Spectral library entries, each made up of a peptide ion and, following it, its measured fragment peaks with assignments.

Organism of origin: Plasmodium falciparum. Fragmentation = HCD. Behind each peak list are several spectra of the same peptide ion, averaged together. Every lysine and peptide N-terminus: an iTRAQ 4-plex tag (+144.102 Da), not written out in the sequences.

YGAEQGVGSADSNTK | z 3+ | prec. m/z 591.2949
129.103|321
136.076|269 imm(Y)
145.109|229 cleaved tag
147.113|236
175.119|112
198.088|71
226.120|87
259.154|74
291.216|531 y1
347.171|101
375.682|106
378.249|70
389.942|89
392.264|344 y2
405.260|165
408.238|86 a3
436.232|290 b3
489.280|72 y3-17
506.307|206 y3
537.280|75 a4
565.275|415 b4
568.326|99
576.313|76 y4-17
582.302|141
587.294|102
593.339|440 y4
690.356|67 y5-18
691.342|73 y5-17
693.335|260 b5
708.367|401 y5
733.334|67 b6-17
748.354|64
750.356|999 b6
779.403|165 y6
821.431|67 a7
849.425|167 b7
866.437|87 y7
905.447|98 y8-18
906.444|155 b8
923.458|341 y8
ID confidence: near certain, 99%

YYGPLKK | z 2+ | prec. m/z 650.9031
110.071|22
136.076|52 imm(Y)
145.109|390 cleaved tag
228.182|50
280.177|59 a1
291.215|496 y1
308.173|90 b1
387.278|101 y4^2+
405.257|34
415.789|177 y5^2+
443.242|46 a2
483.341|51 internal-PLK
497.321|255 y6^2+
505.800|108 b6^2+
514.804|63
528.258|213 b3
540.362|97 internal-GPLK
558.374|54
563.412|555 y2
578.852|149
590.347|132
641.899|107 p-18^2+
676.493|98 y3
686.469|111
703.425|173
738.397|75 b5
771.545|35
773.548|560 y4
830.570|999 y5
866.487|145
992.628|50
993.634|584 y6
1010.594|89 b6
1156.693|319
ID confidence: near certain, 99%

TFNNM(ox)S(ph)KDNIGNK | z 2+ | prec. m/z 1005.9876
145.107|130 cleaved tag
218.162|82 a1
228.182|101
246.156|142 b1
291.214|246 y1
393.219|50
405.256|166 y2
462.278|371 y3
507.269|96 b3
575.363|101 y4
593.318|46 a4
621.308|158 b4
672.372|67 y5-17
689.404|274 y5
704.350|63 b5-64
804.427|90 y6
902.487|68
906.991|52
907.464|64
907.978|54
915.507|51
915.989|231
916.483|377
924.499|236
924.996|999
933.995|183
947.493|50
947.985|82
948.485|176
956.483|90
956.995|434 p-98^2+
965.994|76
966.496|98
1076.625|63 y7
1145.652|110 y8-98
1160.589|104
1224.583|52 b8-98
1228.677|79
1274.624|53
1704.882|84
ID confidence: near certain, 99%

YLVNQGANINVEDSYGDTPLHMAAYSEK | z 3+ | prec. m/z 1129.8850
110.072|431 imm(H)
136.076|357 imm(Y)
145.109|546 cleaved tag
175.120|278
228.135|197 internal-NI
243.109|185 internal-NQ
274.153|372
291.216|999 y1
308.174|676 b1
362.253|178
420.258|238 y2
421.222|246
421.258|850 b2
492.332|178 a3
507.292|494 y3
520.327|800 b3
540.769|281 y8^2+
634.372|540 b4
645.837|210 y10^2+
651.388|356
670.354|508 y4
741.393|469 y5
762.429|405 b5
812.430|870 y6
819.454|284 b6
828.411|203
846.483|605
885.932|173
890.491|331 b7
894.443|853
943.471|819 y7
1004.534|436 b8
1080.530|419 y8
1087.610|349
1113.591|289
1117.613|236 b9
1131.535|180
1290.670|492 y10
1367.663|509
1600.856|201
ID confidence: near certain, 99%